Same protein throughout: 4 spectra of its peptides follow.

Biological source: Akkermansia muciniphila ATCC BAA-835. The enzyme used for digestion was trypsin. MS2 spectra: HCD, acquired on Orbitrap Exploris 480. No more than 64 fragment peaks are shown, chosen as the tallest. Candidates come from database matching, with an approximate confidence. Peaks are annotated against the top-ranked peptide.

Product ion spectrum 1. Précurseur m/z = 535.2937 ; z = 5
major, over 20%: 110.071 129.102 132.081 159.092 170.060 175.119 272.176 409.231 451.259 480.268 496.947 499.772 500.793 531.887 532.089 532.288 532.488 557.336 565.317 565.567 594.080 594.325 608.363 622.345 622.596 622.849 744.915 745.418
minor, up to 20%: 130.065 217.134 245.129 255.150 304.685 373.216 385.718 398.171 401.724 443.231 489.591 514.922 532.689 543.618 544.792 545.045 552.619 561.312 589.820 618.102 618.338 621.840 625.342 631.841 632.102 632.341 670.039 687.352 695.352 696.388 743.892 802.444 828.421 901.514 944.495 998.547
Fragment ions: {"imm. H": 110.071, "imm. W": 159.092, "y1": 175.119, "PF-CO internal": 217.134, "PF internal": 245.129, "a2": 272.176, "y5^2": 304.685, "y6^2": 373.216, "y7^2": 401.724, "y3": 409.231, "y8^2": 451.259, "y4": 480.268, "y13^3": 496.947, "y9^2": 500.793, "precursor-NH3^5": 531.887, "precursor-NH3^5 M+1": 532.089, "precursor-NH3^5 M+2": 532.288, "precursor-NH3^5 M+3": 532.488, "y10^2": 557.336, "y5": 608.363, "y12^2": 696.388, "y13^2": 744.915, "y6": 745.418, "y7": 802.444, "b13-NH3^2": 828.421, "y8": 901.514}
Best candidate: WLDQRDKNKPFMLVVGHKAPHR
ID confidence: confident, 99%

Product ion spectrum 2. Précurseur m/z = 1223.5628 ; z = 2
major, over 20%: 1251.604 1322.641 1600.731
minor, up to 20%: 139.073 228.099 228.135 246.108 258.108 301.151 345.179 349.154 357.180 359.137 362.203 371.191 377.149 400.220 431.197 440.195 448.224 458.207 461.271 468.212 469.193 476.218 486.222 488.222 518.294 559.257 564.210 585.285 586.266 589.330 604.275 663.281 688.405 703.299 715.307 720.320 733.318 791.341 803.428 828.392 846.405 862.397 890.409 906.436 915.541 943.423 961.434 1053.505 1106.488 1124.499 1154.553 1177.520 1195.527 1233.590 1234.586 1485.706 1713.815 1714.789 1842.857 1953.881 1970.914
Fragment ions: {"b3-H2O": 228.099, "VQ internal": 228.135, "b3": 246.108, "QE internal": 258.108, "y3-NH3": 345.179, "a4": 349.154, "b4-H2O": 359.137, "y3": 362.203, "QEL internal": 371.191, "b4": 377.149, "a5": 448.224, "b5-H2O": 458.207, "y4": 461.271, "b5": 476.218, "QELD internal": 486.222, "y5": 518.294, "PTFCD internal": 564.210, "b6-H2O": 586.266, "y6": 589.330, "b6": 604.275, "PTFCDV internal": 663.281, "y7": 688.405, "b7-H2O": 715.307, "b7": 733.318, "y8": 803.428, "b8-H2O": 828.392, "b8": 846.405, "y9": 906.436, "b9-H2O": 943.423, "b9": 961.434, "y10": 1053.505, "b10-H2O": 1106.488, "b10": 1124.499, "y11": 1154.553, "b11-H2O": 1177.520, "b11": 1195.527, "y12-H2O": 1233.590, "y12-NH3": 1234.586, "y12": 1251.604, "y13": 1322.641, "y14": 1485.706, "y15": 1600.731, "y16": 1713.815, "y17": 1842.857, "y18-NH3": 1953.881, "y18": 1970.914}
Best candidate: SSAMVQELDYAPTFCDVAGVNTK
ID confidence: confident, 99%

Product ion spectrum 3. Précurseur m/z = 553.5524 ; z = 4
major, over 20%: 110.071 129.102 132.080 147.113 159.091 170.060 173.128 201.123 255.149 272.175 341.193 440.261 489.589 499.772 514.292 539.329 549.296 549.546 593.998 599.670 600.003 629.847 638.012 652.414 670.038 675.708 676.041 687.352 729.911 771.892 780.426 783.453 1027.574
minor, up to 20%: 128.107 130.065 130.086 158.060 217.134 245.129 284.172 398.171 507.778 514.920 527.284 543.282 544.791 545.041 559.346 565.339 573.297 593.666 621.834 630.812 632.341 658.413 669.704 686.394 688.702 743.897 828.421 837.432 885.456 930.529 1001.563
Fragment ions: {"imm. H": 110.071, "y1-H2O": 129.102, "y1-NH3": 130.086, "y1": 147.113, "imm. W": 159.091, "PF-CO internal": 217.134, "PF internal": 245.129, "a2": 272.175, "y2": 284.172, "y3": 341.193, "y4": 440.261, "y9^2": 514.292, "y5": 539.329, "precursor-NH3^4": 549.296, "precursor-NH3^4 M+1": 549.546, "y15^3": 599.670, "y15^3 M+1": 600.003, "y16^3": 638.012, "y6": 652.414, "y17^3": 675.708, "y17^3 M+1": 676.041, "y7": 783.453, "b13-NH3^2": 828.421, "y8": 930.529, "y9": 1027.574}
Best candidate: WLDQRDKNKPFMLVVGHK
ID confidence: confident, 99%

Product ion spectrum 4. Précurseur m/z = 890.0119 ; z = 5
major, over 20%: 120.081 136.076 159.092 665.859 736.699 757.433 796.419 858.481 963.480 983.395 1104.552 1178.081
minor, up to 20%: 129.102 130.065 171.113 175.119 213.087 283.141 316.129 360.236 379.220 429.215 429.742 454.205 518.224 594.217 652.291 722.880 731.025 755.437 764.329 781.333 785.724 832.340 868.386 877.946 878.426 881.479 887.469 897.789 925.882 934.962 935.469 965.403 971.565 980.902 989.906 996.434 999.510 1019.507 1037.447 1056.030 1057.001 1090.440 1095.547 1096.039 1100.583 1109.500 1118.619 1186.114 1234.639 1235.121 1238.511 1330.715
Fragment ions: {"imm. F": 120.081, "imm. Y": 136.076, "y4^3": 159.092, "y1": 175.119, "DP internal": 213.087, "PGQ internal": 283.141, "WE internal": 316.129, "y3": 360.236, "y7^2": 379.220, "WEI internal": 429.215, "y8^2": 429.742, "PGQGN internal": 454.205, "PTGFD internal": 518.224, "DYWE internal": 594.217, "b6": 652.291, "y12^2": 665.859, "y13^2": 722.880, "y20^3": 736.699, "y7": 757.433, "b7": 781.333, "y21^3": 785.724, "y14^2": 796.419, "b15^2": 832.340, "y8": 858.481, "y15^2": 877.946, "y16^2": 934.962, "y16^2 M+1": 935.469, "y17^2": 963.480, "y9": 971.565, "b17-H2O^2": 980.902, "b9": 983.395, "b17^2": 989.906, "b18-H2O^2": 1037.447, "y19^2": 1056.030, "y20-H2O^2": 1095.547, "y20-NH3^2": 1096.039, "y20^2": 1104.552, "y21^2": 1178.081, "b12": 1238.511, "y12": 1330.715}
Best candidate: GDTSKYESDPTGFDYWEIFPGQGNYFNPDFITPGKDGKR
ID confidence: confident, 99%

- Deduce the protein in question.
  Sulfatase (Amuc_1033, B2UQX4).

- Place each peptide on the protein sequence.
  GDTSKYESDPTGFDYWEIFPGQGNYFNPDFITPGKDGKR (143-181), WLDQRDKNKPFMLVVGHK (201-218), WLDQRDKNKPFMLVVGHKAPHR (201-222), SSAMVQELDYAPTFCDVAGVNTK (431-453).

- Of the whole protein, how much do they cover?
  Covered residues: 84/581 (14%).